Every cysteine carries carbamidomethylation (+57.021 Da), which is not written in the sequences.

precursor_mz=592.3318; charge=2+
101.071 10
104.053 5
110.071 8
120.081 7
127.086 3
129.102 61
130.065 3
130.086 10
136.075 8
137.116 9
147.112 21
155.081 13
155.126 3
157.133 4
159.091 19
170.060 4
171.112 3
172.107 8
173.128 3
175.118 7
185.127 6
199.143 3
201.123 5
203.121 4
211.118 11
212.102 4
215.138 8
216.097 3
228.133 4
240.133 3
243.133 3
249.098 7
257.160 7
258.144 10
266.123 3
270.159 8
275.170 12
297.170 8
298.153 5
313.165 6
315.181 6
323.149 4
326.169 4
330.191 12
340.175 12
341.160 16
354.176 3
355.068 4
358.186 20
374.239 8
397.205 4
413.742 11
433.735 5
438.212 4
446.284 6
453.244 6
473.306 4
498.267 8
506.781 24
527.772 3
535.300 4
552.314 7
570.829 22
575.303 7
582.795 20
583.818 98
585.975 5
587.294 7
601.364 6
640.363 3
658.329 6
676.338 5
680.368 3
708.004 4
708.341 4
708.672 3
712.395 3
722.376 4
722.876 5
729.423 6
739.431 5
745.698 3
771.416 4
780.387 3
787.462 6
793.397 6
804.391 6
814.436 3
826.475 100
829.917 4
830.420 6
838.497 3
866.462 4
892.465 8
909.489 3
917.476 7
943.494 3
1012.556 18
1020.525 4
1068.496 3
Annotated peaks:
y1 +K	147.112
y2 +Q	275.170
y3 +V	374.239
y4 +V	473.306
y5 +Q	601.364
y6 +Q	729.423
y7 +P	826.475
y7 2+	413.742
y8 +W	1012.556
y8 2+	506.781
b1 +[Carbamyl]-K	172.107
b2 +W	358.186
b7	909.489
y1-H2O	129.102
y1-NH3	130.086
y2-H2O	257.160
y2-NH3	258.144
y6-NH3	712.395
y8-NH3 2+	498.267
b2-H2O	340.175
b2-NH3	341.160
b3-NH3	438.212
b6-NH3	793.397
b6-NH3 2+	397.205
b7-NH3	892.465
b8-NH3	1020.525
a2	330.191
prec-NH3 2+	583.818
internal-VV	199.143
internal-QV	228.133
internal-PQQ	354.176
internal-PQQV	453.244
internal-PQQVV	552.314
internal-PQQVVQ	680.368
Q immonium	101.071
W immonium	159.091
ID: [Carbamyl]-KWPQQVVQK
Match probability: 99%
Molecular formula: C54H86N16O14
Precursor error: -1.6 ppm
Matched intensity: 61%
Bonds covered: 8 of 8
Species: Homo sapiens
Neutral mass: 1182.649 Da

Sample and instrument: Species sampled: Homo sapiens. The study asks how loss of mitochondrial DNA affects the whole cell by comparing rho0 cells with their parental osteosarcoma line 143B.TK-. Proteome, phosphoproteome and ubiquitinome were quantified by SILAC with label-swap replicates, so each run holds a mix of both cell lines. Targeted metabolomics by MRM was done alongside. Recorded for this sample: material: cells; strain: 143B.TK- and its rho0 derivative (mixed); method: SILAC labelling, Q Exactive; silac mix: rho0 cells versus parental 143B.TK- cells; fraction: pH 11. Enzyme used for proteolysis: trypsin. Tandem mass spectra were obtained by HCD.